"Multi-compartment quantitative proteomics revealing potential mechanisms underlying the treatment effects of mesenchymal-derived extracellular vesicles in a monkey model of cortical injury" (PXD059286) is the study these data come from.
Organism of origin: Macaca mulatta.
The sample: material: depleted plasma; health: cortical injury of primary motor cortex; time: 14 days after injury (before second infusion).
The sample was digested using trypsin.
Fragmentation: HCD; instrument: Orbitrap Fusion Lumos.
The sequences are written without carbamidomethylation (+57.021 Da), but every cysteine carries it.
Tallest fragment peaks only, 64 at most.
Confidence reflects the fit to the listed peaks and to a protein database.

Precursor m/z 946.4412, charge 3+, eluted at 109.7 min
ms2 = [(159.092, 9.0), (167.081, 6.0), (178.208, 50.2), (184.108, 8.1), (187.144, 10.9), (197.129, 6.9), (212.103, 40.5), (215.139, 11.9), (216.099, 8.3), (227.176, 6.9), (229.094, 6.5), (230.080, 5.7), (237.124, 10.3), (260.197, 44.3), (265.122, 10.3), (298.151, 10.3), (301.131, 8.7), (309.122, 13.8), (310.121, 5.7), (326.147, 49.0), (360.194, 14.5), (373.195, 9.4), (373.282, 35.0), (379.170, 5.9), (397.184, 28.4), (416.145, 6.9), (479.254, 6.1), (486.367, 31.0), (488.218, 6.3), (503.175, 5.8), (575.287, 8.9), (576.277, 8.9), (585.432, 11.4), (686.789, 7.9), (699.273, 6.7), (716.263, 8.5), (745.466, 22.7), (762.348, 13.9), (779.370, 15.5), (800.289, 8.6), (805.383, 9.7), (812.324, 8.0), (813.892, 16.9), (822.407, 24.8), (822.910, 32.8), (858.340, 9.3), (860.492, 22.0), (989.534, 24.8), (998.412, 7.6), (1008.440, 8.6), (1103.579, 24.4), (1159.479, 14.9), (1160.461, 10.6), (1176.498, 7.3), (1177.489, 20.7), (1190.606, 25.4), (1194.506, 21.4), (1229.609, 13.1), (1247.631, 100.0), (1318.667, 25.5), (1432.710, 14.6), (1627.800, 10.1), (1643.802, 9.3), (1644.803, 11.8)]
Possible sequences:
1. LTYTNWNDGEPNNAGSNEDCVLLLK 0.99
Molecular formula: C121H185N33O44S
Bond coverage: 17 of 24
Residues whose order the peaks leave open: L1-T2, Y3-T4, N5-W6, N7-D8, G9-E10, P11-N12, L24-K25
What each peak is:
* 159.09 = W immonium
* 184.11 = internal PN-28
* 187.14 = y3^2
* 197.13 = b2-18
* 212.10 = internal PN
* 215.14 = b2
* 216.10 = internal TN
* 227.18 = internal LL
* 229.09 = internal NN
* 260.20 = y2
* 301.13 = internal NW
* 326.15 = internal PNN
* 360.19 = b3-18
* 373.28 = y3
* 397.18 = internal PNNA
* 416.15 = internal NDGE
* 479.25 = b4
* 486.37 = y4
* 488.22 = internal DCVL
* 575.29 = b5-18
* 585.43 = y5
* 745.47 = y6
* 762.35 = b6-17
* 779.37 = b6
* 813.89 = y15-17^2
* 822.41 = y15^2
* 822.91 = y15^2 isotope
* 860.49 = y7
* 989.53 = y8
* 1008.44 = b8
* 1103.58 = y9
* 1176.50 = b10-18
* 1177.49 = b10-17
* 1190.61 = y10
* 1194.51 = b10
* 1229.61 = y11-18
* 1247.63 = y11
* 1318.67 = y12
* 1432.71 = y13
* 1643.80 = y15
* 1644.80 = y15 isotope